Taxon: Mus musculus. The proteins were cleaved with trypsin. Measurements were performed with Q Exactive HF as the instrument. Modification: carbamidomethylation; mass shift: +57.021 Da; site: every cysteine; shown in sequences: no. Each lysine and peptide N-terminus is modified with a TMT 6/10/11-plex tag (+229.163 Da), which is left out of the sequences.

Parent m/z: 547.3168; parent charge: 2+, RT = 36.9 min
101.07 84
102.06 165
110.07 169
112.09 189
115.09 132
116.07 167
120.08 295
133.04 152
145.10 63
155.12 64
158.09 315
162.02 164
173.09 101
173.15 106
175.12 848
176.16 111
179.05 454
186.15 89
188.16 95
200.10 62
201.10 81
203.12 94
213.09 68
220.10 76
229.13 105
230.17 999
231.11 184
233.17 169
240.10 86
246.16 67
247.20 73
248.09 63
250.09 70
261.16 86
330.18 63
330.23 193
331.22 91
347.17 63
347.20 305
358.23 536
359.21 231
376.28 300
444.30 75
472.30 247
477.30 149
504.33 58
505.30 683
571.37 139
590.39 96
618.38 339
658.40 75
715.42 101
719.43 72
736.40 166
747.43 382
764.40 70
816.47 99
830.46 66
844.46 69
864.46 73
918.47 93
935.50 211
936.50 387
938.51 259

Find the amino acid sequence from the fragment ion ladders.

Converting the precursor at m/z 547.3168 (2+) to neutral mass gives 1092.619 Da.

With water plus a proton (19.018) as the starting point, the y ladder from the C-terminus reads:
y1 175.12: +156.10 = R
y2 246.16: +71.04 = A
y3 347.20: +101.04 = T
y 736.40: +389.20 = a gap that this step does not resolve
Beyond the last y ion, up to the whole peptide (MH+): 357.23 = Q with the terminal +229.16

The b ladder begins at 1.007 (a proton) and is read from the N-terminus:
b1 358.23: +357.22 = Q with the terminal +229.16
b2 505.30: +147.07 = F
b3 618.38: +113.08 = L/I
b4 747.43: +129.05 = E
Last b ion to whole peptide (MH+, less water): 328.19 = a gap that this step does not resolve

So the match is QFIETAR, and its mass works out to 1092.613 Da. These steps cannot tell L from I.

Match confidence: 99%
Assigned peaks: 175.12 [y1 +R], 246.16 [y2 +A], 347.20 [y3 +T], 736.40 [y6 +FIE], 358.23 [b1 +Q], 505.30 [b2 +F], 618.38 [b3 +I], 747.43 [b4 +E], 158.09 [y1-NH3], 229.13 [y2-NH3], 330.18 [y3-NH3], 830.46 [b5-H2O], 330.23 [a1], 477.30 [a2], 590.39 [a3], 719.43 [a4], 101.07 [immonium Q], 102.06 [immonium E], 112.09 [immonium R-NH3], 120.08 [immonium F], 230.17 [tag ion]